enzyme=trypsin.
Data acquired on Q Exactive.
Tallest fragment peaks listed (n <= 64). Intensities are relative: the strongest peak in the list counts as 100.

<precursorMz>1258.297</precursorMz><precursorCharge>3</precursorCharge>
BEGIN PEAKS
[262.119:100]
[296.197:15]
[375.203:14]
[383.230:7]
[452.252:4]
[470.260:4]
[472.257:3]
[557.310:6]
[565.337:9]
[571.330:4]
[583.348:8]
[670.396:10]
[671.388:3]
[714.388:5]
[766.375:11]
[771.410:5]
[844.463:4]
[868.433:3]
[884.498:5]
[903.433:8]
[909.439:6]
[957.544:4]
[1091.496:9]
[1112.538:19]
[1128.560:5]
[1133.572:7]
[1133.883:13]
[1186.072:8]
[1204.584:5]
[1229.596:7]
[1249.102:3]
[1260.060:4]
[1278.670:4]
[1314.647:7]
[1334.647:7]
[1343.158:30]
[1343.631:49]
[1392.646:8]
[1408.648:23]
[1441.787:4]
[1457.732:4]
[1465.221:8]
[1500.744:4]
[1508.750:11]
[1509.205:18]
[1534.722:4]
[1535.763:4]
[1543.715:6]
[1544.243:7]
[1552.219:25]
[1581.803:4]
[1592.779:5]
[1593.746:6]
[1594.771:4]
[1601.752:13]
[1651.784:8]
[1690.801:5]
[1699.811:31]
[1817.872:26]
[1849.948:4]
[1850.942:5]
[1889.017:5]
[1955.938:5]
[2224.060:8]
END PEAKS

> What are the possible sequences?
FNIPVVSSLMGLGSFPATHPQSLGMLGMHGTFEANK, 0.99

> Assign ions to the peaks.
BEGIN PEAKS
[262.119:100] b2
[296.197:15] internal PVV
[375.203:14] b3
[383.230:7] internal PVVS
[452.252:4] none
[470.260:4] internal PVVSS
[472.257:3] b4
[557.310:6] none
[565.337:9] none
[571.330:4] b5
[583.348:8] internal PVVSSL
[670.396:10] b6
[671.388:3] b6 13C
[714.388:5] none
[766.375:11] y7
[771.410:5] none
[844.463:4] b8
[868.433:3] none
[884.498:5] none
[903.433:8] y8
[909.439:6] y17++
[957.544:4] b9
[1091.496:9] y10
[1112.538:19] y21++
[1128.560:5] b11-NH3
[1133.572:7] y33+++
[1133.883:13] none
[1186.072:8] y22++
[1204.584:5] y11
[1229.596:7] y23++
[1249.102:3] y24-H2O++
[1260.060:4] none
[1278.670:4] none
[1314.647:7] y25++
[1334.647:7] y26-NH3++
[1343.158:30] y26++
[1343.631:49] none
[1392.646:8] y13
[1408.648:23] y27++
[1441.787:4] none
[1457.732:4] none
[1465.221:8] y28++
[1500.744:4] none
[1508.750:11] y29++
[1509.205:18] none
[1534.722:4] none
[1535.763:4] none
[1543.715:6] y30-NH3++
[1544.243:7] none
[1552.219:25] y30++
[1581.803:4] none
[1592.779:5] y15
[1593.746:6] none
[1594.771:4] none
[1601.752:13] y31++
[1651.784:8] none
[1690.801:5] y33-H2O++
[1699.811:31] y33++
[1817.872:26] y17
[1849.948:4] none
[1850.942:5] none
[1889.017:5] none
[1955.938:5] none
[2224.060:8] y21
END PEAKS